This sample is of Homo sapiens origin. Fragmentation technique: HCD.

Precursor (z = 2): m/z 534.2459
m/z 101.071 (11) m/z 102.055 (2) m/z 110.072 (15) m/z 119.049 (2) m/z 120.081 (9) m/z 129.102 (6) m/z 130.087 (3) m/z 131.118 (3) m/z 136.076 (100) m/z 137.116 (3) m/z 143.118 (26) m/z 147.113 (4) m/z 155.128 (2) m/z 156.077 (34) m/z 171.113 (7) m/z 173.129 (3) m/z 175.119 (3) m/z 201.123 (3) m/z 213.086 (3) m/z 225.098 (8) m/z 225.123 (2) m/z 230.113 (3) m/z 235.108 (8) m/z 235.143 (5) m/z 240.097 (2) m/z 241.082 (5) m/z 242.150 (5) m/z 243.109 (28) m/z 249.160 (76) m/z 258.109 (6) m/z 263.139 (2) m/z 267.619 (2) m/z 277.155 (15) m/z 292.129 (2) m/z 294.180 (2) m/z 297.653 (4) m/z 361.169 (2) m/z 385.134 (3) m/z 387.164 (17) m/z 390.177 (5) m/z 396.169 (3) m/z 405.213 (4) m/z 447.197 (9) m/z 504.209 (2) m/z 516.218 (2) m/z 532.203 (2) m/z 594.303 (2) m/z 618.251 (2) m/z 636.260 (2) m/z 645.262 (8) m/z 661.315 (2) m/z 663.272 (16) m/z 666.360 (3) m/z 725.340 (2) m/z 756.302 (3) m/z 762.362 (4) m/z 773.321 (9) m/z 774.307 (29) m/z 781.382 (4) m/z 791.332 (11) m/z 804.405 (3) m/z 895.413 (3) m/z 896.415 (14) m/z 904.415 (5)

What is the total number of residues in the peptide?
Its length is 9 residues.

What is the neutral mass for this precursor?
(m/z − 1.00728) × 2 = 1066.477 Da.

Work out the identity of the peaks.
immonium Y at 136.076, a2 at 249.160, y1 at 156.077, y7-NH3 at 774.307, y2 at 243.109, y7-H2O^2 at 387.164, y6 at 663.272, b2 at 277.155, immonium H at 110.072, immonium Q at 101.071, y7 at 791.332, y4 at 447.197, immonium F at 120.081, y7-H2O at 773.321, y2-H2O at 225.098, y6-H2O at 645.262, internal FS at 235.108, internal QE at 258.109, internal LQ at 242.150, y8 at 904.415, y3 at 390.177, b3 at 405.213, internal QE-CO at 230.113, y7^2 at 396.169, y5-H2O at 516.218, immonium E at 102.055, y5^2 at 267.619, internal QE-H2O at 240.097, internal SGF at 292.129

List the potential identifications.
YLQESGFSH 0.99

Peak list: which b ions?
b2 and b3.

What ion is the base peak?
At m/z 136.076 the ion is immonium Y, which denotes the immonium ion of tyrosine.

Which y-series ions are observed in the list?
y1, y2, y3, y4, y5, y6, y7 and y8.